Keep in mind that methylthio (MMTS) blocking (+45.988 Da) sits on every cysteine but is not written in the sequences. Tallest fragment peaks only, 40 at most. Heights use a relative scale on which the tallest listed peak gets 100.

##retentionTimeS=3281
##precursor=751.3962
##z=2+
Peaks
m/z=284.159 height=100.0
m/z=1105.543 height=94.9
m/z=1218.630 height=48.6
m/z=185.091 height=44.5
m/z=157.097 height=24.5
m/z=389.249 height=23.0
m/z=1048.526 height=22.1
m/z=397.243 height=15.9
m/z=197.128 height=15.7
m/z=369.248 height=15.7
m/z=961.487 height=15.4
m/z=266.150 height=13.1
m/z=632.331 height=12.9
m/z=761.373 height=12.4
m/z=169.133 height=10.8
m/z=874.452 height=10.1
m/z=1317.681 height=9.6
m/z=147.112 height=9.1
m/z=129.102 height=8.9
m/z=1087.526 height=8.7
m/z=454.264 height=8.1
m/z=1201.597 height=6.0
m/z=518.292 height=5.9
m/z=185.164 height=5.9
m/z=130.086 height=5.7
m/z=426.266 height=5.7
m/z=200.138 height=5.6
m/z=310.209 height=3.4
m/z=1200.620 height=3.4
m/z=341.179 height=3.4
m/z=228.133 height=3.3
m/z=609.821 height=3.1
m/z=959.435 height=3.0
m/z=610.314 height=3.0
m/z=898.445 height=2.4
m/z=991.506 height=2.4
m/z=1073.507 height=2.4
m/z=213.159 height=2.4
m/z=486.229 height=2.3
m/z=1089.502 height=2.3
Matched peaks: 284.159 is b3, 1105.543 is y9, 1218.630 is y10, 185.091 is b2, 157.097 is a2, 389.249 is y2, 1048.526 is y8, 397.243 is b4, 197.128 is int(PV), 369.248 is a4, 961.487 is y7, 266.150 is b3-H2O, 632.331 is y4, 761.373 is y5, 169.133 is int(PV-CO), 874.452 is y6, 1317.681 is y11, 147.112 is y1, 129.102 is y1-H2O, 1087.526 is y9-H2O, 454.264 is b5, 1201.597 is y10-NH3, 518.292 is y3, 185.164 is int(VI-CO), 130.086 is y1-NH3, 426.266 is a5, 310.209 is int(PVI), 1200.620 is y10-H2O, 609.821 is y10++, 610.314 is b7-H2O, 213.159 is int(VI), 486.229 is int(NEK(+114.04))
Call: SPVIGSSLENEK(+114.04)K, probability 90%
Molecular formula: C63H108N18O24
Error: -0.4 ppm
Share of listed intensity explained: 96%
Cleavages seen: 11 of 12
Taxon: Saccharomyces cerevisiae
Neutral mass: 1500.778 Da

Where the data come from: Source organism: Saccharomyces cerevisiae. Sample conditions: material: whole cell lysate, affinity pulldown eluate; medium: YPD; time: mid-exponential phase. Protease: trypsin. The spectra were recorded on Q Exactive.